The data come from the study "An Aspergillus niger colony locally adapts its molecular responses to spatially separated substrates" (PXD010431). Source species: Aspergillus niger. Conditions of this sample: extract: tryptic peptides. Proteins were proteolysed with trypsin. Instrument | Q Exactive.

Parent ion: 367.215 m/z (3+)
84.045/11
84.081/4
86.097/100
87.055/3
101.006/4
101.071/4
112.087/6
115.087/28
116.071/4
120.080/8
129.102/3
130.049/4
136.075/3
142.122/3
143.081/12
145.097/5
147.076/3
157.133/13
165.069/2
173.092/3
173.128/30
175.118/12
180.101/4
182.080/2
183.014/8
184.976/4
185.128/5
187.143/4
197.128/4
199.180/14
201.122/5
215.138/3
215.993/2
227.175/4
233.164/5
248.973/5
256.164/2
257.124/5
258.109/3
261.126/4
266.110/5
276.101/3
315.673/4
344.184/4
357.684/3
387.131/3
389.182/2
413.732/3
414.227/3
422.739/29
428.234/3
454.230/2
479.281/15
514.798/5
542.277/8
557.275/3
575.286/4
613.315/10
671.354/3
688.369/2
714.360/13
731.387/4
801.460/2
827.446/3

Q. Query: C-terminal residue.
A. The residue is arginine (R).

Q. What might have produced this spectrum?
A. {"AALLTANNRR": "99%"}

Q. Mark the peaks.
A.
Imm-L/I: 86.10
Imm-N: 87.06
Imm-R-NH3: 112.09
a2: 115.09
b2: 143.08
internal TA-CO: 145.10
internal AL-CO: 157.13
internal TA: 173.09
y1: 175.12
internal AL: 185.13
internal LT-CO: 187.14
internal LT-H2O: 197.13
internal LL-CO: 199.18
internal LT: 215.14
internal LL: 227.18
b3: 256.16
y5++: 315.67
y6-NH3++: 357.68
y7-H2O++: 413.73
y7-NH3++: 414.23
y7++: 422.74
y3-NH3: 428.23
y8++: 479.28
y9++: 514.80
y4-NH3: 542.28
y5-NH3: 613.32
y6-NH3: 714.36
y6: 731.39
y7-NH3: 827.45

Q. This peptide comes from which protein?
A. Glucoamylase (GLAA, P69328), residues 444 to 453 (other genes whose proteins hold it: 6).